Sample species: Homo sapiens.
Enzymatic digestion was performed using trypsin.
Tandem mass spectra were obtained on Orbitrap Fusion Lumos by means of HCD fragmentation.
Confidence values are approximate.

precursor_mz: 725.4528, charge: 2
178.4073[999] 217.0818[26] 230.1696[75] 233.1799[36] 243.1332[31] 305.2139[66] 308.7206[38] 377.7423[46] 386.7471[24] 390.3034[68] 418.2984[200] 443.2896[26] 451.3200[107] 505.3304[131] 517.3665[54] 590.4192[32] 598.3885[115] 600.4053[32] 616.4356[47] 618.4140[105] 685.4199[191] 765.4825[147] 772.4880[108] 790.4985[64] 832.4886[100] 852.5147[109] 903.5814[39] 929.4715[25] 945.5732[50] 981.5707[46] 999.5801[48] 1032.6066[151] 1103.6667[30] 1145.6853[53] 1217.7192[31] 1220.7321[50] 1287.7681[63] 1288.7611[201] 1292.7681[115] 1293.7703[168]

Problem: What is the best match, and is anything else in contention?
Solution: [+304.2071]-LSLFSFK[+304.2071] - 99%

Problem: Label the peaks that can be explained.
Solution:
whole tag	305.2139
a1	390.3034
b1	418.2984
y1	451.3200
b2	505.3304
a3	590.4192
y2	598.3885
b3-H2O	600.4053
b3	618.4140
y3	685.4199
b4	765.4825
y4	832.4886
b5	852.5147
y5	945.5732
b6-H2O	981.5707
b6	999.5801
y6	1032.6066

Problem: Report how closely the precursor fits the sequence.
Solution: By calculation the m/z is 725.4517, which means an error of +1.5 ppm.

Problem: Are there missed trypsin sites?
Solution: The peptide contains none.

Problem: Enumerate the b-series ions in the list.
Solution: b1, b2, b3, b4, b5 and b6.